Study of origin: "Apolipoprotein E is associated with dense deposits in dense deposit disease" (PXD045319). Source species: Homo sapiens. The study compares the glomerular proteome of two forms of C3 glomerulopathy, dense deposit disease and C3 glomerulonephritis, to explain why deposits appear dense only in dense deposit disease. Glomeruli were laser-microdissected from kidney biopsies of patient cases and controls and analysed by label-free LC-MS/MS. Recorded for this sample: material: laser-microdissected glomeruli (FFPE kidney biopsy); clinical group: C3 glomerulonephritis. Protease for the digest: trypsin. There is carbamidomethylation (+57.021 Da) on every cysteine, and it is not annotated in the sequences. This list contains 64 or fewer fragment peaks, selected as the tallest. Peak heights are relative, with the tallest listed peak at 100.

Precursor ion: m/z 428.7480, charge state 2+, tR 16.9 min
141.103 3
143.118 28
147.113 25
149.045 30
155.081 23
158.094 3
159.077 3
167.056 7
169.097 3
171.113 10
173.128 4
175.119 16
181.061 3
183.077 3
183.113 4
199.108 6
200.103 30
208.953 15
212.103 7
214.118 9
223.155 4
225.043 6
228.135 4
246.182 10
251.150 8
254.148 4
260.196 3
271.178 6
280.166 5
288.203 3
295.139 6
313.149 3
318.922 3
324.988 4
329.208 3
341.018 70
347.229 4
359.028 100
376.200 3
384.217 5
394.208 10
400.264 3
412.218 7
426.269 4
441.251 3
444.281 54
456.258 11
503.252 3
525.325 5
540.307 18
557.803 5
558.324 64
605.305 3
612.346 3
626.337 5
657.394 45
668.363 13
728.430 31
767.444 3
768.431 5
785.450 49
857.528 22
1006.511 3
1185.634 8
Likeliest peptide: AGAVNPTVK (confidence 99%)
Modified residues: none
Chemical formula: C37H65N11O12
Mass error: +0.0 ppm
Cleavages seen: 8 of 8
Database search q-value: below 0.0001
Protein: Dipeptidyl peptidase 4 (DPP4, P27487)
Protein's organism: Homo sapiens
Observed mass: 855.481 Da
Assigned peaks: y(5) 558.32, y(4) 444.28, y(8) 785.45, y(6) 657.39, y(7) 728.43, b(3) 200.10, internal AV-CO 143.12, y(1) 147.11, internal AV 171.11, y(2) 246.18, internal VN 214.12, internal NP 212.10, internal VNPT 412.22, internal NPT-H2O 295.14, internal PT 199.11, y(8)-NH3 768.43, y(4)-H2O 426.27, y(3) 347.23, internal GAV 228.14, internal NPT 313.15, y(8)-H2O 767.44